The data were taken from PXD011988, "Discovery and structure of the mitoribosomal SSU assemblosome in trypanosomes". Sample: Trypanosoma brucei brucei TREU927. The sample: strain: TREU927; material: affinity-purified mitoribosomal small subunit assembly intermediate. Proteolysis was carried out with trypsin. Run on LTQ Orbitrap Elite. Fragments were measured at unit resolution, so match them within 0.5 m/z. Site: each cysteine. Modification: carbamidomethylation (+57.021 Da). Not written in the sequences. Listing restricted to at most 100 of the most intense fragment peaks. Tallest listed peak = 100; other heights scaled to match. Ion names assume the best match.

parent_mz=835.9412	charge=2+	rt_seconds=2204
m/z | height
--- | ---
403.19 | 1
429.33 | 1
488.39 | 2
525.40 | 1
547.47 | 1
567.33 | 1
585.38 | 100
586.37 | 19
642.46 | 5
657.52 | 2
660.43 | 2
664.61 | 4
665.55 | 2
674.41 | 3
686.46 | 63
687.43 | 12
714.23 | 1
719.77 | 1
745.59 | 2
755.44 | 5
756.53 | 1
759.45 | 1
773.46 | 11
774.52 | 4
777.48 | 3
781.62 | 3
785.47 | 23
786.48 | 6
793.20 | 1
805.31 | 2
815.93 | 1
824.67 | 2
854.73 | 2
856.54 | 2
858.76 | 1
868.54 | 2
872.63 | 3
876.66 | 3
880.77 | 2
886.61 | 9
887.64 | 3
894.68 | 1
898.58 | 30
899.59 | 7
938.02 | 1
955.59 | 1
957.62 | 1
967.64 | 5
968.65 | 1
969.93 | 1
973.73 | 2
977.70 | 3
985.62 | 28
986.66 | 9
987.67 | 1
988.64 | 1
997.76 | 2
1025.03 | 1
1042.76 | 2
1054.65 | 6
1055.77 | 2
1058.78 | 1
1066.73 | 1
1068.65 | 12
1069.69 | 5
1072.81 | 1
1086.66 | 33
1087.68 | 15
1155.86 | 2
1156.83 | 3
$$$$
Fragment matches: y5 585.38, y6 686.46, y7 785.47, y8 898.58, y9 997.76, y10 1054.65, b6 674.41, b7 773.46, b8 886.61, b9 985.62, b10 1086.66, b7-H2O 755.44, b9-H2O 967.64, b10-H2O 1068.65, y5 isotope 586.37, y6 isotope 687.43, b7-H2O isotope 756.53, b7 isotope 774.52, y7 isotope 786.48, b8 isotope 887.64, y8 isotope 899.59, b9-H2O isotope 968.65, b9 isotope 986.66, y10 isotope 1055.77, b10-H2O isotope 1069.69, b10 isotope 1087.68
Proposed sequence: LIECTGVLVTPPSER (prob. 99%)
Mods: only the fixed ones
Formula: C72H123N19O24S
Precursor mass error: -1.8 ppm
Matched intensity: 84%
Bonds covered: 6 of 14
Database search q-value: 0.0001